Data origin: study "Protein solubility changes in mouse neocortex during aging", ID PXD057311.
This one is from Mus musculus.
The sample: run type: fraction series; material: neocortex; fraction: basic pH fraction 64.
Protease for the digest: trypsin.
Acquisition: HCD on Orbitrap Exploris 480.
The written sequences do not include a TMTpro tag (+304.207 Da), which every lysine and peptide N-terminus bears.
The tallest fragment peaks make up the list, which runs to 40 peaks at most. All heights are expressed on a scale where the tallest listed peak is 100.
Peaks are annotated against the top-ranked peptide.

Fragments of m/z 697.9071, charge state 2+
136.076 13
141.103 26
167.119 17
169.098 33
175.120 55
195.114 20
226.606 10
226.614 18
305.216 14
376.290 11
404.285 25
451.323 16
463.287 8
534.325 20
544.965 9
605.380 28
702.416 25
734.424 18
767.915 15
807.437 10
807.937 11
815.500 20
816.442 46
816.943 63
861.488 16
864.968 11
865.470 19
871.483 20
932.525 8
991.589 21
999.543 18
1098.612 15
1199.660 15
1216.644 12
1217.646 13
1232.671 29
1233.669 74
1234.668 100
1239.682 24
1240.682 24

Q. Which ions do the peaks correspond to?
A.
175.120	y1
861.488	y7
932.525	y8
463.287	b2
534.325	b3
702.416	b5
815.500	b6
136.076	Y immonium
305.216	cleaved tag

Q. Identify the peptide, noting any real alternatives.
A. SAAPAIYLER
Estimated confidence: firm
Close rivals: none

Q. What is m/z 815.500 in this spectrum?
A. At m/z 815.500 the ion is b6, which denotes the first 6 residues (SAAPAI), charge 1+.